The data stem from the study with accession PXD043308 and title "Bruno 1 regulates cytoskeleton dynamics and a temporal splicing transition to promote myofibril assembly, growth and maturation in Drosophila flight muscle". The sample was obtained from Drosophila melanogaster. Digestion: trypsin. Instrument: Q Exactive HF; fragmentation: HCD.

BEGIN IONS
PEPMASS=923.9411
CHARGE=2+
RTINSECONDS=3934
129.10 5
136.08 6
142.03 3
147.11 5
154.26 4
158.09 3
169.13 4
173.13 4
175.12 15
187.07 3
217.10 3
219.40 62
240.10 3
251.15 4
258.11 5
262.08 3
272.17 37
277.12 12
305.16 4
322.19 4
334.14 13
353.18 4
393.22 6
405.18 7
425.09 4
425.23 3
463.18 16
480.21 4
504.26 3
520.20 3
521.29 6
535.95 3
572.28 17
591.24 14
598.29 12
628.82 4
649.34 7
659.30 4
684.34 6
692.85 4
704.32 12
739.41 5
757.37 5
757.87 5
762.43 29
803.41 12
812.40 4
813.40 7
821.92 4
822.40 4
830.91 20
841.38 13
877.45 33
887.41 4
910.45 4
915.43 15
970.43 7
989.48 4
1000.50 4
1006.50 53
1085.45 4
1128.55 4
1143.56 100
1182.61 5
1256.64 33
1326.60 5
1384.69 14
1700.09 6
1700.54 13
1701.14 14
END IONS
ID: ADFEQLHEDLQQAFR 99%
Modifications: none | Formula: C81H119N23O27 | Error: +1.7 ppm | Explained intensity: 67% | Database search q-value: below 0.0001 | From protein: V-type proton ATPase catalytic subunit A isoform 2 (Vha68-2, Q27331) | Location: 596-610 | Organism: Drosophila melanogaster | Order taken from the database: A1-D2
Interpreted peaks: y9+ (1143.56), y8+ (1006.50), y7+ (877.45), y10+ (1256.64), y6+ (762.43), y13++ (830.91), y9++ (572.28), b4+ (463.18), y1+ (175.12), parent-NH3++ (915.43), b5+ (591.24), y11+ (1384.69), b7+ (841.38), b3+ (334.14), b6+ (704.32), int. FE (277.12), int. FEQ (405.18), y5+ (649.34), b8+ (970.43), y4+ (521.29), y11-NH3++ (684.34), y3+ (393.22), y12++ (757.37), b11+ (1326.60), int. EQ (258.11), y11++ (692.85), y8-NH3+ (989.48), b9+ (1085.45), int. LH (251.15), y13-NH3++ (822.40), y2+ (322.19), y10++ (628.82), y2-NH3+ (305.16), int. EQ-H2O (240.10), int. DFEQ (520.20), y4-NH3+ (504.26), y1-NH3+ (158.09), b2+ (187.07)